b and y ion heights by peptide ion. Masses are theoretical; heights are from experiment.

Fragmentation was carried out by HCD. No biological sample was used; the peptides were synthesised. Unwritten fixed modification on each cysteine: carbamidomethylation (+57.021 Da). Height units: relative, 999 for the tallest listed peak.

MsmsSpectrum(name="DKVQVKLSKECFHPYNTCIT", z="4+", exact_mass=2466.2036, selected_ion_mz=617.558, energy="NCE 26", msms={745.694: (999, "b18^3"), 120.066: (896, "y1"), 692.351: (840, "b17^3"), 233.150: (267, "y2"), 1118.038: (251, "b18^2"), 658.668: (248, "b16^3"), 1038.023: (187, "b17^2"), 800.419: (165, "b13^2"), 783.389: (157, "b19^3"), 533.949: (73, "b13^3"), 620.654: (72, "b15^3"), 987.499: (71, "b16^2"), 244.129: (69, "b2"), 930.477: (61, "b15^2"), 343.198: (37, "b3"), 570.325: (24, "b5"), 731.890: (22, "b12^2")})

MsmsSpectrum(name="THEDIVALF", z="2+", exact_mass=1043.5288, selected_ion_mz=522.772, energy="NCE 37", msms={596.267: (999, "b5"), 166.086: (916, "y1"), 483.183: (781, "b4"), 695.336: (650, "b6"), 766.373: (504, "b7"), 239.114: (421, "b2"), 279.170: (236, "y2"), 368.156: (194, "b3"), 879.457: (23, "b8"), 348.172: (16, "b6^2")})

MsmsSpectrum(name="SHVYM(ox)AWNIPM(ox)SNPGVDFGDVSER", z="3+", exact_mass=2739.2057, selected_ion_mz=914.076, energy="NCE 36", msms={1177.548: (999, "y11"), 809.379: (690, "y7"), 924.406: (501, "y8"), 490.262: (462, "y4"), 324.167: (379, "b3"), 1005.425: (354, "b8"), 225.098: (353, "b2"), 705.302: (309, "b6"), 1080.496: (305, "y10"), 1118.509: (244, "b9"), 662.310: (237, "y6"), 175.119: (209, "y1"), 487.230: (183, "b4"), 634.265: (177, "b5"), 1378.623: (163, "y13"), 589.278: (140, "y11^2"), 1023.474: (131, "y9"), 391.194: (108, "y3"), 1291.591: (88, "y12"), 925.423: (83, "y17^2"), 891.382: (82, "b7"), 605.289: (69, "y5"), 304.162: (24, "y2")})

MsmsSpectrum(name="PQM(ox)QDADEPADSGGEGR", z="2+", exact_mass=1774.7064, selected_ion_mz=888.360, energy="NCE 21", msms={845.375: (999, "y9"), 974.417: (609, "y10"), 562.258: (604, "y6"), 802.304: (594, "b7"), 931.346: (474, "b8"), 616.240: (352, "b5"), 226.119: (318, "b2"), 1160.481: (294, "y12"), 1214.463: (275, "b11"), 775.805: (217, "y15^2"), 232.140: (201, "y2"), 1089.444: (177, "y11"), 373.154: (166, "b3"), 1550.602: (163, "y15"), 501.213: (147, "b4"), 839.834: (147, "y16^2"), 687.277: (146, "b6"), 1275.508: (121, "y13"), 1403.567: (104, "y14"), 475.226: (89, "y5"), 1544.581: (75, "b15"), 677.285: (74, "y7"), 418.204: (47, "y4"), 1028.399: (45, "b9")})

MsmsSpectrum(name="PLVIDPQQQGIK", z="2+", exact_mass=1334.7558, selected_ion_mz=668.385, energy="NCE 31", msms={211.144: (999, "b2"), 798.447: (757, "y7"), 310.213: (584, "b3"), 1026.558: (304, "y9"), 913.474: (292, "y8"), 1125.626: (245, "y10"), 538.324: (165, "b5"), 147.113: (72, "y1"), 423.297: (65, "b4"), 445.277: (59, "y4"), 1238.710: (52, "y11"), 399.727: (47, "y7^2"), 573.336: (46, "y5"), 317.218: (33, "y3"), 701.394: (28, "y6"), 763.435: (25, "b7"), 457.241: (18, "y8^2"), 1076.573: (13, "b10"), 1189.658: (9, "b11"), 260.197: (9, "y2"), 563.317: (7, "y10^2"), 891.493: (7, "b8"), 513.783: (5, "y9^2")})

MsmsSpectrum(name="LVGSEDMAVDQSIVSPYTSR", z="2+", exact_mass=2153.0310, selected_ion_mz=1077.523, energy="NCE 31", msms={1252.617: (999, "y11"), 710.347: (910, "y6"), 623.315: (705, "y5"), 1351.685: (672, "y12"), 1422.722: (483, "y13"), 809.415: (481, "y7"), 1137.590: (414, "y10"), 1009.531: (405, "y9"), 922.499: (214, "y8"), 1553.763: (188, "y14"), 1668.790: (173, "y15"), 803.360: (115, "b8"), 213.160: (101, "b2"), 363.199: (78, "y3"), 175.119: (78, "y1"), 1941.886: (76, "y18"), 601.283: (66, "b6"), 732.323: (62, "b7"), 262.151: (57, "y2"), 1797.832: (52, "y16"), 902.429: (43, "b9"), 270.181: (43, "b3"), 1017.456: (36, "b10"), 526.262: (34, "y4"), 357.213: (29, "b4"), 1232.546: (22, "b12"), 1884.864: (19, "y17"), 1145.514: (18, "b11"), 1444.699: (15, "b14"), 486.256: (15, "b5")})

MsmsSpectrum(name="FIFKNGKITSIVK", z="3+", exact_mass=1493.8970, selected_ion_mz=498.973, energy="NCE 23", msms={617.880: (999, "y11^2"), 261.160: (147, "b2"), 674.422: (106, "y12^2"), 147.113: (98, "y1"), 547.345: (81, "y5"), 660.429: (68, "y6"), 474.787: (51, "b8^2"), 544.345: (41, "y10^2"), 418.245: (31, "b7^2"), 625.369: (27, "b11^2"), 330.718: (21, "y6^2"), 246.181: (21, "y2"), 835.482: (20, "b7"), 446.297: (19, "y4"), 423.276: (9, "y8^2")})

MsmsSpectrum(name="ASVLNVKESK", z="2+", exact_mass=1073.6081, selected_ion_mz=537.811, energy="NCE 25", msms={458.777: (999, "y8^2"), 704.394: (982, "y6"), 817.478: (936, "y7"), 234.145: (852, "y2"), 502.293: (643, "y9^2"), 258.145: (492, "b3"), 841.478: (485, "b8"), 409.243: (435, "y7^2"), 491.282: (273, "y4"), 590.351: (244, "y5"), 159.076: (220, "b2"), 916.546: (210, "y8"), 363.187: (175, "y3"), 371.229: (167, "b4"), 584.340: (163, "b6"), 147.113: (158, "y1"), 928.510: (101, "b9"), 485.272: (78, "b5"), 1003.578: (36, "y9"), 352.701: (32, "y6^2"), 712.435: (29, "b7")})

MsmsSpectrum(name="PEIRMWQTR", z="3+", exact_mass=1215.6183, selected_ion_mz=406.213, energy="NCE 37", msms={495.769: (999, "y7^2"), 175.119: (897, "y1"), 560.290: (838, "y8^2"), 721.345: (561, "y5"), 590.305: (474, "y4"), 404.225: (323, "y3"), 276.167: (243, "y2"), 227.103: (143, "b2"), 439.227: (129, "y6^2"), 248.648: (92, "b4^2"), 521.761: (20, "b8^2"), 627.328: (19, "b5"), 813.408: (11, "b6"), 471.237: (11, "b7^2")})

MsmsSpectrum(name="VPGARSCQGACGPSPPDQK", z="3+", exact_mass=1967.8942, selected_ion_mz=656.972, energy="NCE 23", msms={693.306: (999, "b14^2"), 886.894: (990, "y17^2"), 572.753: (877, "b11^2"), 493.224: (856, "y9^2"), 825.410: (790, "y8"), 935.420: (750, "y18^2"), 847.872: (683, "b17^2"), 768.389: (680, "y7"), 601.264: (675, "b12^2"), 584.304: (624, "y5"), 492.738: (549, "b10^2"), 985.441: (344, "y9"), 984.468: (327, "b10"), 384.698: (286, "y7^2"), 275.171: (261, "y2")})

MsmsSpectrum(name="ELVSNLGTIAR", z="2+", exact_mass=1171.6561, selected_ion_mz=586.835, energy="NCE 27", msms={831.468: (999, "y8"), 517.309: (784, "y5"), 243.134: (488, "b2"), 930.537: (482, "y9"), 744.436: (281, "y7"), 630.393: (278, "y6"), 814.430: (102, "b8"), 460.288: (97, "y4"), 342.202: (90, "b3"), 246.156: (78, "y2"), 359.240: (68, "y3"), 465.772: (45, "y9^2"), 175.119: (42, "y1"), 656.361: (31, "b6"), 429.234: (23, "b4"), 416.238: (20, "y8^2"), 522.314: (13, "y10^2"), 372.722: (9, "y7^2"), 1043.621: (7, "y10"), 713.383: (4, "b7"), 315.700: (2, "y6^2")})